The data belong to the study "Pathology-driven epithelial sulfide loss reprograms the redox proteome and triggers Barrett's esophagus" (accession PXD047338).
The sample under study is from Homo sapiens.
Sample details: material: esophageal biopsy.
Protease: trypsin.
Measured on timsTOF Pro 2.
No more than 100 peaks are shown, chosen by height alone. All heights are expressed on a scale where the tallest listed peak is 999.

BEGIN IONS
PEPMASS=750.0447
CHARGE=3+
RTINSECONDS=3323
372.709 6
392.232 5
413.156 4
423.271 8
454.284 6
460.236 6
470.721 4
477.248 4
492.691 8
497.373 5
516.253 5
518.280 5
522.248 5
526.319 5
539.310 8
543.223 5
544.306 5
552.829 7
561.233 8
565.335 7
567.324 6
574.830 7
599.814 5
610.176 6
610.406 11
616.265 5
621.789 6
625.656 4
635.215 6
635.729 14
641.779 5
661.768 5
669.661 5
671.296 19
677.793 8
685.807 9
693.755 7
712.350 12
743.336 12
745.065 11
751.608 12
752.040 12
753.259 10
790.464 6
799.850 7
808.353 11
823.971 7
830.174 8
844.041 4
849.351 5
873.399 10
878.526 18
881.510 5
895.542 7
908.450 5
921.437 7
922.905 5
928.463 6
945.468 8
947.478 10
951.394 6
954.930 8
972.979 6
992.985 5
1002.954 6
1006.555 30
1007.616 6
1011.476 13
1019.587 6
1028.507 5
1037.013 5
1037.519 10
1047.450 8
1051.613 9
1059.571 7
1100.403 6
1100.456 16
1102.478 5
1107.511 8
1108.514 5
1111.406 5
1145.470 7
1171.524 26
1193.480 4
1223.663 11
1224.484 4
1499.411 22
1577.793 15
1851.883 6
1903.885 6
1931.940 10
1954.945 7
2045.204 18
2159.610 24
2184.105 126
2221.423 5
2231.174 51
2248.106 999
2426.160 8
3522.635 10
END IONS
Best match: ILLRNPGNQAAYEHFETM[Oxidation]K, 90%
Monoisotopic mass: 2247.1106 Da
Bond coverage: 10 of 18
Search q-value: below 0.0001
Protein: Vinculin (VCL, P18206)
Identified fragments:
671.296,y5
808.353,y6
1100.456,y8
1171.524,y9
685.807,y11^2
954.930,y16^2
1011.476,y17^2
610.406,b5
878.526,b8
1006.555,b9
539.310,b10^2
574.830,b11^2
1577.793,b14
1954.945,b17
460.236,y4-64
873.399,y7-64
1002.954,y17-17^2
712.350,b13-17^2
2248.106,p